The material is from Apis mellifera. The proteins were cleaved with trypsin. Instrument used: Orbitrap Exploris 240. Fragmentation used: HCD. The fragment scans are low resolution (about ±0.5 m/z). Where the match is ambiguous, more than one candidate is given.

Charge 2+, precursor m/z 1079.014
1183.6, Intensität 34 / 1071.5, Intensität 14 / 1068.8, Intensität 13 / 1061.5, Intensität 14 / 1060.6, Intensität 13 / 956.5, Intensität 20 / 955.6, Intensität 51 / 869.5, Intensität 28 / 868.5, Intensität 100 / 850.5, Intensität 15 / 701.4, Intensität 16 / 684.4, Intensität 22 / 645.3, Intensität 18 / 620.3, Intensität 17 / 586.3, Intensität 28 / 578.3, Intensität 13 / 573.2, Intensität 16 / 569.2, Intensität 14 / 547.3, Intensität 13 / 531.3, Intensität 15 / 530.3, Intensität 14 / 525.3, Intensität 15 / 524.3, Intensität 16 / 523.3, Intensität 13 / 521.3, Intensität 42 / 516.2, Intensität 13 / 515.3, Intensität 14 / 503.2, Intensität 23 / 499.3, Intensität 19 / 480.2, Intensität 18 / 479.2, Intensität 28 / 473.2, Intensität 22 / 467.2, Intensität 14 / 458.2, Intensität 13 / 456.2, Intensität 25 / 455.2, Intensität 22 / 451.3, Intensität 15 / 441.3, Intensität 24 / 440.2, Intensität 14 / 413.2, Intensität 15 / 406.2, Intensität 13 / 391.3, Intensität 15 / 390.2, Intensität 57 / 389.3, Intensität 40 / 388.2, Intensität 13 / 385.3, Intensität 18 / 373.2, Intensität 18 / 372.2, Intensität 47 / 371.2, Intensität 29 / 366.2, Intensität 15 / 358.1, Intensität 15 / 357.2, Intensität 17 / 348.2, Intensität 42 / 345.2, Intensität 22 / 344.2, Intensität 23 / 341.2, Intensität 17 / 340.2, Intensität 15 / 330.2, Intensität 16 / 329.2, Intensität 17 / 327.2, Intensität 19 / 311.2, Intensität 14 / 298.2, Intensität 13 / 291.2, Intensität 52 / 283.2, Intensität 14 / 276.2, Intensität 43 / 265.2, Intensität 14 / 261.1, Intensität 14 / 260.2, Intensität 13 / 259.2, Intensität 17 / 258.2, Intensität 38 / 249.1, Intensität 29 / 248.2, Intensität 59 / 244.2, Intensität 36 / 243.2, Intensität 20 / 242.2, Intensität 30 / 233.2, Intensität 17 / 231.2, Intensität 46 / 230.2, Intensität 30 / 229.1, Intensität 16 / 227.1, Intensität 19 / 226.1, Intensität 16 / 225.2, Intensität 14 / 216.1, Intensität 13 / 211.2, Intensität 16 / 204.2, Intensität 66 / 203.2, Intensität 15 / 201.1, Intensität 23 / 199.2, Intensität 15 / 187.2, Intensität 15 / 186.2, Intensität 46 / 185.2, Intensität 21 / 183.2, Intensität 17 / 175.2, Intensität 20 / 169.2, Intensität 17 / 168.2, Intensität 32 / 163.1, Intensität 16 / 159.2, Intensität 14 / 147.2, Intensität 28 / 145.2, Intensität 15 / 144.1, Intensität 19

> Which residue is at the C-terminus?
K, lysine.

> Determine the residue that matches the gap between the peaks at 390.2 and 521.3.
Gap: 131.1 | Match: methionine (M) | Residue mass: 131.0

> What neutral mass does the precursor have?
Computed: 2156.013 Da. Method: (m/z − 1.00728) × 2.

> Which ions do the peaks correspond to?
y8	868.5
a2	248.2
y4	390.2
y3	291.2
y9	955.6
b3-NH3 or y4-H2O	372.2
b2	276.2
y5	521.3
b3	389.3
b2-H2O	258.2
y11	1183.6
y1	147.2
y8 13C	869.5
y6	684.4
b4-H2O	499.3
y4 13C	391.3
y8-H2O	850.5
b9-H2O	1071.5

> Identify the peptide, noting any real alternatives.
1. QFLQDNDIDLSPSYMVGSK, probability 99%